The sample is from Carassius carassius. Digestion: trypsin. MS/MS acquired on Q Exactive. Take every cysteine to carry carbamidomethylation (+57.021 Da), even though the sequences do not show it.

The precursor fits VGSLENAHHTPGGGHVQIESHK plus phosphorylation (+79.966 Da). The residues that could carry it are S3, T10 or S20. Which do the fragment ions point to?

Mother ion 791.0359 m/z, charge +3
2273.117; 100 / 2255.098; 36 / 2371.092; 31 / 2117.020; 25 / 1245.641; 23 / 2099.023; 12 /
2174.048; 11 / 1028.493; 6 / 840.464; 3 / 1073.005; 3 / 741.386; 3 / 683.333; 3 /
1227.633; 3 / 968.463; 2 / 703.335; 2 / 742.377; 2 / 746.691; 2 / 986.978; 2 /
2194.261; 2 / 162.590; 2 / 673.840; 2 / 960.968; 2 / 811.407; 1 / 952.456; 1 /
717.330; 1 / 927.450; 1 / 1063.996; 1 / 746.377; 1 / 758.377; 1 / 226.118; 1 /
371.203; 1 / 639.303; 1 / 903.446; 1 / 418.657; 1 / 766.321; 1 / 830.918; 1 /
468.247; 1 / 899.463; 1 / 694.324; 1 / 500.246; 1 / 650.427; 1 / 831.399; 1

The site is S3, that is, VGS[Phospho]LENAHHTPGGGHVQIESHK. The evidence from y13++ at 673.840, y14++ at 742.377 and y17++ at 903.446 fits S3 and not T10. For y6 at 741.386, y7 at 840.464 and y12 at 1245.641, S3 gives a match and placement on S20 gives none.

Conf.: confident
Assigned peaks: 371.203 -> y3, 500.246 -> y4, 741.386 -> y6, 840.464 -> y7, 1245.641 -> y12, 673.840 -> y13++, 742.377 -> y14++, 903.446 -> y17++, 766.321 -> b15++, 1227.633 -> y12-H2O, 2117.020 -> y20-H3PO4, 2174.048 -> y21-H3PO4, 226.118 -> b3-H3PO4, 468.247 -> b5-H3PO4, 927.450 -> b9-H3PO4, 1028.493 -> b10-H3PO4, 717.330 -> b15-H3PO4++, 1063.996 -> b21-H3PO4++, 758.377 -> prec-H3PO4+++, 2371.092 -> prec